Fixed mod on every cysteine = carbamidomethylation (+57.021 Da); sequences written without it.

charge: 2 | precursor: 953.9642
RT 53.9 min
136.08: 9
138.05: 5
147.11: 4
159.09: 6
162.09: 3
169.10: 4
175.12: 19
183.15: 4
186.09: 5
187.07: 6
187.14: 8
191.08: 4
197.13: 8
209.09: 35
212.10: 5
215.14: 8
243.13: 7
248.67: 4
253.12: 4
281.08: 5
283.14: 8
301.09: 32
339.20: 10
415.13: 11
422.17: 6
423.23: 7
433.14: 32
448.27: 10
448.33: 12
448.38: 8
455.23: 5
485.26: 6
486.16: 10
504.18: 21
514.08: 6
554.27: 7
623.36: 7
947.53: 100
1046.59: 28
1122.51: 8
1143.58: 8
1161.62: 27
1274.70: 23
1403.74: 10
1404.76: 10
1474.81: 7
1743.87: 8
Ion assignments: [(175.12, "y1 +R"), (423.23, "y3 +FT"), (947.53, "y8"), (1046.59, "y9 +V"), (1161.62, "y10 +D"), (1274.70, "y11 +L"), (1403.74, "y12 +E"), (1474.81, "y13 +A"), (433.14, "b3 +(+42.01)-M(+15.99)EN"), (504.18, "b4 +A"), (301.09, "b2-H2O"), (415.13, "b3-H2O"), (486.16, "b4-H2O"), (186.09, "internal NA"), (197.13, "internal VP"), (215.14, "internal EL-CO"), (243.13, "internal EL"), (339.20, "internal PIQ")]
Matches:
  (+42.01)-M(+15.99)ENAELDVPIQSVFTR - 99%
Modifications: acetylation on the N-terminus and oxidation on M1 | Explained intensity: 63% | Bonds covered: 8 of 15 | Source protein: Thrombospondin-1 (THBS1, P07996) | Residues: 174-189 | Species: Homo sapiens | Precursor neutral mass: 1905.914 Da | Residues the ladder does not order: M1-N3, P9-V13, F14-T15

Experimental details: The sample under study is from Homo sapiens. Sample details: health: Merkel cell carcinoma; material: extracellular vesicles (exosomes) from cell culture; strain: MCC13. Cleavage enzyme: trypsin. The technique used to fragment the peptides was HCD.